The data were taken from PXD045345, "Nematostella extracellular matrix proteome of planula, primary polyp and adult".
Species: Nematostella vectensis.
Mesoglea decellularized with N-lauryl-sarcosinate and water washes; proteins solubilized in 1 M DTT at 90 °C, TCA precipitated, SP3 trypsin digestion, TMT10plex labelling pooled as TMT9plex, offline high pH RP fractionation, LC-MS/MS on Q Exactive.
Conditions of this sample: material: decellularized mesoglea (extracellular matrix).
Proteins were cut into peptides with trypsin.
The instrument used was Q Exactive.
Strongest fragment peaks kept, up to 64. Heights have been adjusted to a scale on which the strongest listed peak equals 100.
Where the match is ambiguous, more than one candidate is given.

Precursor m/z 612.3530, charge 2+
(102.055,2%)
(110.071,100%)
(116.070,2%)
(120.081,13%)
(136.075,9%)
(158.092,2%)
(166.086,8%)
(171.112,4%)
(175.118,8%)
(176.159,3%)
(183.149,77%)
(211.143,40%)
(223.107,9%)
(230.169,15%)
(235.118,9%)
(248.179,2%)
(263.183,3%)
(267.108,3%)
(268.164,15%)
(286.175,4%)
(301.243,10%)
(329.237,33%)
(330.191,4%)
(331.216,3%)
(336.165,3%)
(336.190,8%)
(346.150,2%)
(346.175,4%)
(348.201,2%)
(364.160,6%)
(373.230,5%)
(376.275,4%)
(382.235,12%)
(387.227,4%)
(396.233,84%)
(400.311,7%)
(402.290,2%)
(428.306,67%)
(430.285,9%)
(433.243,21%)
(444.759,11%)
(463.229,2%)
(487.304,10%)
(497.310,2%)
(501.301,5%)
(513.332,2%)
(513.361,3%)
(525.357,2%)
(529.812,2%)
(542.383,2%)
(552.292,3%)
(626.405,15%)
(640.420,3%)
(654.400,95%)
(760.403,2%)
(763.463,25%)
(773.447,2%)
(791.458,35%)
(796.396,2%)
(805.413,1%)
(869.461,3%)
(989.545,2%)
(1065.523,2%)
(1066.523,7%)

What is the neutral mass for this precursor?
Computed: 1222.691 Da. Method: (m/z − 1.00728) × 2.

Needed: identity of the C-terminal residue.
Phenylalanine (F).

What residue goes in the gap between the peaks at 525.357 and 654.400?
For a gap of 129.043, the match is glutamate (E), with residue mass 129.043.

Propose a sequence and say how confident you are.
#1 [TMT6plex]-VVPEHPLGF, firm

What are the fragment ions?
  102.06 imm E
  110.07 imm H
  120.08 imm F
  166.09 y1
  171.11 int LG
  183.15 int PL-CO
  211.14 int PL
  223.11 y2
  230.17 tag ion
  235.12 int HP
  267.11 int EH
  268.16 int PLG
  301.24 a1
  329.24 b1
  336.19 y3
  346.15 int PEH-H2O
  348.20 int HPL
  364.16 int PEH
  387.23 b5-H2O++
  396.23 b5++
  400.31 a2
  428.31 b2
  433.24 y4
  444.76 b6++
  463.23 int VPEH
  501.30 b7++
  525.36 b3
  529.81 b8++
  626.41 a4
  654.40 b4
  763.46 a5
  773.45 b5-H2O
  791.46 b5
  796.40 y7

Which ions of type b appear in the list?
b1, b2, b3, b4, b5, b6, b7 and b8.

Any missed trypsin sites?
There are none.

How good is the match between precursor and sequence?
From the calculated m/z, 612.3529, an error of +0.1 ppm follows.

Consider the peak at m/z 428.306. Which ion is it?
The signal at m/z 428.306 is annotated b2: the first 2 residues (VV), charge 1+.